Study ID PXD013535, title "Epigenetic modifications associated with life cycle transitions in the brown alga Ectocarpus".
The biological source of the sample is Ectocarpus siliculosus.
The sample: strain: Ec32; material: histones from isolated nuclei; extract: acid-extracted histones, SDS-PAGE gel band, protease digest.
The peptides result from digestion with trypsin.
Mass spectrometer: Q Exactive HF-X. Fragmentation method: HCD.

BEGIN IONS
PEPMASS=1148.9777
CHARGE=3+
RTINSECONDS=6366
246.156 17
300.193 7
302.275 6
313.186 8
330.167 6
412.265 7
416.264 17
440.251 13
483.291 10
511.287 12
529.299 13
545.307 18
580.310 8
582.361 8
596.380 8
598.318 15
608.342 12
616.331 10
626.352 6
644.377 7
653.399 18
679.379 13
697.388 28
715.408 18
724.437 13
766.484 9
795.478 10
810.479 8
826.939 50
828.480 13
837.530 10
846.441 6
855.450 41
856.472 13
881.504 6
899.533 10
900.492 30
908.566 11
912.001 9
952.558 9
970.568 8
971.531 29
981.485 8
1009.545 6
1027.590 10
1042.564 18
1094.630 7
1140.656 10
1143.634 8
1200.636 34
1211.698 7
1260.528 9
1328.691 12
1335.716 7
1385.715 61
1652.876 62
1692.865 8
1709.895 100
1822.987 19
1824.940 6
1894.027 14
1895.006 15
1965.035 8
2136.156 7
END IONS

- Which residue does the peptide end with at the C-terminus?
  Arginine [R].

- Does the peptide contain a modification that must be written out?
  The answer is no.

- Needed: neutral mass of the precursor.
  That works out to 3443.911 Da: (m/z − 1.00728) × 3.

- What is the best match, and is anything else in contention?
  SIVSAASVIAAGLAVGLAAIGPGIGQGTAAGQAVEGIAR, probability 0.99

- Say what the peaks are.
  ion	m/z
y2	246.156
b3	300.193
int. IAAG	313.186
y4	416.264
b5-H2O	440.251
b6-H2O	511.287
b6	529.299
y5	545.307
b7-H2O	598.318
b7	616.331
y6-H2O	626.352
y6	644.377
b8-H2O	697.388
b8	715.408
b9-H2O	810.479
y18++	826.939
b9	828.480
y19-H2O++	846.441
y19++	855.450
b10-H2O	881.504
b10	899.533
y9	900.492
y20++	912.001
b11-H2O	952.558
b11	970.568
y10	971.531
b12	1027.590
y11	1042.564
b13	1140.656
y12	1143.634
y13	1200.636
b14	1211.698
y14	1328.691
y15	1385.715
y18	1652.876
y19-NH3	1692.865
y19	1709.895
y20	1822.987
y21	1894.027
y22	1965.035

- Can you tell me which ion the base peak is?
  m/z 1709.895 is y19: the last 19 residues (GPGIGQGTAAGQAVEGIAR), charge 1+.